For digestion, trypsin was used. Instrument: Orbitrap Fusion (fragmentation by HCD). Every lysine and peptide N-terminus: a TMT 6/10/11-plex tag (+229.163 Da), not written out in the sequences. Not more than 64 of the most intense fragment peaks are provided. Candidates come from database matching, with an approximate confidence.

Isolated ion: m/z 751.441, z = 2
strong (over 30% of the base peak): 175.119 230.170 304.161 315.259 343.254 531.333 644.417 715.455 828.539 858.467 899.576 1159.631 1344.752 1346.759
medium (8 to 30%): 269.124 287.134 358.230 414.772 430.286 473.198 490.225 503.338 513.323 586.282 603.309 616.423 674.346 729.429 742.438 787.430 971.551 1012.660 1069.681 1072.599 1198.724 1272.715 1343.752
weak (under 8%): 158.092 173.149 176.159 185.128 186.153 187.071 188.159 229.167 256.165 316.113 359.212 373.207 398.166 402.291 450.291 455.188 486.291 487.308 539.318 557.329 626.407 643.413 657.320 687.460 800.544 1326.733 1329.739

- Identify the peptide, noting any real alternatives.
    LSTIALALGEER - 0.99

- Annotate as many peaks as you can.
    158.092 y1-NH3
  175.119 y1
  185.128 internal IA
  187.071 internal GE
  230.170 intact tag
  256.165 internal ALA
  287.134 y2-NH3
  304.161 y2
  315.259 a1
  316.113 internal GEE
  343.254 b1
  373.207 internal STIA
  402.291 a2
  430.286 b2
  473.198 y4-NH3
  490.225 y4
  503.338 a3
  513.323 b3-H2O
  531.333 b3
  586.282 y5-NH3
  603.309 y5
  616.423 a4
  626.407 b4-H2O
  644.417 b4
  657.320 y6-NH3
  674.346 y6
  687.460 a5
  715.455 b5
  742.438 precursor-H2O^2
  787.430 y7
  800.544 a6
  828.539 b6
  858.467 y8
  899.576 b7
  971.551 y9
  1012.660 b8
  1069.681 b9
  1072.599 y10
  1159.631 y11
  1198.724 b10

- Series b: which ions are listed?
  b1, b2, b3, b4, b5, b6, b7, b8, b9 and b10.

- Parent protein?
  Serine/threonine-protein phosphatase PP2A 65 kDa regulatory subunit (Pp2A-29B, P36179), residues 37 to 48.

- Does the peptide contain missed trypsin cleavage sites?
  Zero.

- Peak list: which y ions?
  y1, y2, y4, y5, y6, y7, y8, y9, y10 and y11.